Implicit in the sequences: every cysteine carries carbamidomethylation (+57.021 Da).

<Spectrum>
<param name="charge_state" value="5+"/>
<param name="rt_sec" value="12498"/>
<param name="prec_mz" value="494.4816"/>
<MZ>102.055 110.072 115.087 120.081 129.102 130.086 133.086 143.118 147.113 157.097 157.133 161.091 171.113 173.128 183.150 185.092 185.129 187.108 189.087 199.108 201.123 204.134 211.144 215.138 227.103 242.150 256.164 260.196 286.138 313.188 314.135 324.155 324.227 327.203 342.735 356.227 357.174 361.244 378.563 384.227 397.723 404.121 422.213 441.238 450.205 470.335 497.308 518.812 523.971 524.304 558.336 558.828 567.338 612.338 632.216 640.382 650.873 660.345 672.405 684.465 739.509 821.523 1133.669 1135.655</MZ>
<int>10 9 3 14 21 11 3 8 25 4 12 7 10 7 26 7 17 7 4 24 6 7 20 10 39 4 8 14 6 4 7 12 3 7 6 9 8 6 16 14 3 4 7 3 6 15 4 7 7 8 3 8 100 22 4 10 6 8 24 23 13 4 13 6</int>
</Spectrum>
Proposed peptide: IAAAGLDVTSPEPLPTNHPLLTLK [very strong, 99%]
Calculated monoisotopic mass: 2467.3686 Da | Error: +1.2 ppm | Observed mass: 2467.372 Da | Residues whose order the peaks leave open: I1-A2, V8-S10, P11-E12, P13-L14, T16-N17, P19-L21
Matched peaks: imm E 102.055, imm H 110.072, y1-H2O 129.102, y1-NH3 130.086, int(GL-CO) 143.118, y1 147.113, int(SP-CO) 157.097, a2 157.133, int(TS-CO) 161.091, int(GL) 171.113, int(VT-CO) 173.128, int(PL-CO) 183.150, int(SP) 185.092, b2 185.129, int(TS) 189.087, int(PT) 199.108, int(VT) 201.123, int(PL) 211.144, int(LT) 215.138, int(PE) 227.103, int(AGL) 242.150, b3 256.164, y2 260.196, int(GLD) 286.138, int(AAGL) 313.188, int(SPE) 314.135, int(PEP) 324.155, int(PLL) 324.227, b4 327.203, y6(2+) 342.735, a5 356.227, int(AGLD) 357.174, y3 361.244, y10(3+) 378.563, b5 384.227, b6 497.308, y9(2+) 518.812, y14(3+) 523.971, y14(3+) M+1 524.304, y10-H2O(2+) 558.336, y10-NH3(2+) 558.828, y10(2+) 567.338, b7 612.338, int(PLPTNH) 660.345, y12(2+) 672.405, y6 684.465, y7 821.523, y10 1133.669

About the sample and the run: This one is from Homo sapiens. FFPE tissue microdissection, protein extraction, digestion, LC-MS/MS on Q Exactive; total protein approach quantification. The sample: material: colorectal tissue, microdissected cells (FFPE); clinical group: adenoma. Proteins were proteolysed with trypsin. Fragmentation = HCD.